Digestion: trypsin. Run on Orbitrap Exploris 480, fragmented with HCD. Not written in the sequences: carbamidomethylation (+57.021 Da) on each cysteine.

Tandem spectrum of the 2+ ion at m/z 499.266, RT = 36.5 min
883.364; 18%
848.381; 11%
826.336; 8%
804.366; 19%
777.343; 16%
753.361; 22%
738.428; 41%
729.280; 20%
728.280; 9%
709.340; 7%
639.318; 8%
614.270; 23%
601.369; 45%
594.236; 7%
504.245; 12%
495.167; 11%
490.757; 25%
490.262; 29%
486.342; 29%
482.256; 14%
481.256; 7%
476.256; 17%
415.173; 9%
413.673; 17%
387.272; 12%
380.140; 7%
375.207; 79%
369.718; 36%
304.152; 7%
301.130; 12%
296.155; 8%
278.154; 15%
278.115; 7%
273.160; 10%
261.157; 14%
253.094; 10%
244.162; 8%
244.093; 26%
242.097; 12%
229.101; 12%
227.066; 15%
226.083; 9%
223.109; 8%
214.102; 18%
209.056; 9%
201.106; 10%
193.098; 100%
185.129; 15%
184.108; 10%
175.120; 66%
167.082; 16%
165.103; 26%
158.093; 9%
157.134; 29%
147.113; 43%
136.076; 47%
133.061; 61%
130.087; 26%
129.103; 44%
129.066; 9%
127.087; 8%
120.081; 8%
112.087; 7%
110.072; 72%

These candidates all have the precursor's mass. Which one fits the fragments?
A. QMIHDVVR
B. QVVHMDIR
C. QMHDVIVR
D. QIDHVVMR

The answer is C. The counts of b and y ions that match are 3 for A, 1 for B, 6 for C and 1 for D.

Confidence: 0.99
Peak labels:
175.12: y1
387.27: y3
486.34: y4
601.37: y5
738.43: y6
369.72: y6²⁺
158.09: y1-NH3
242.10: b2-H2O
380.14: b3-NH3
495.17: b4-NH3
594.24: b5-NH3
490.26: p-H2O²⁺
490.76: p-NH3²⁺
110.07: imm. H
112.09: imm. R-NH3